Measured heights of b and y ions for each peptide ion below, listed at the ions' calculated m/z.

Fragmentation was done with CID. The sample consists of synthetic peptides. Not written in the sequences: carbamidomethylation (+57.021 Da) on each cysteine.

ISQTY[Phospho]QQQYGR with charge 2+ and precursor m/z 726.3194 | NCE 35
232.140	290	y2
329.182	40	b3
395.204	879	y3
430.230	100	b4
511.708	10	y7++
523.262	619	y4
562.232	70	y8++
626.261	899	y9++
651.321	589	y5
669.777	689	y10++
673.259	310	b5
779.379	979	y6
801.318	160	b6
929.376	230	b7
1022.409	789	y7
1057.435	340	b8
1123.457	999	y8
1220.498	280	b9
1251.515	10	y9
1277.520	70	b10
1338.547	30	y10

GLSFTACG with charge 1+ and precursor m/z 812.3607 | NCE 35
236.070	60	y2
307.107	45	y3
405.213	15	b4
408.155	239	y4
506.261	239	b5
555.223	298	y5
577.298	999	b6
642.255	403	y6
737.329	835	b7

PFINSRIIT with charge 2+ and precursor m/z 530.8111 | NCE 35
233.150	40	y2
245.128	170	b2
358.213	130	b3
414.740	440	b7++
471.282	999	b8++
472.255	50	b4
482.285	20	y8++
502.335	200	y4
589.367	60	y5
703.410	240	y6
715.389	60	b6
816.494	380	y7
828.473	270	b7
941.557	50	b8
963.562	50	y8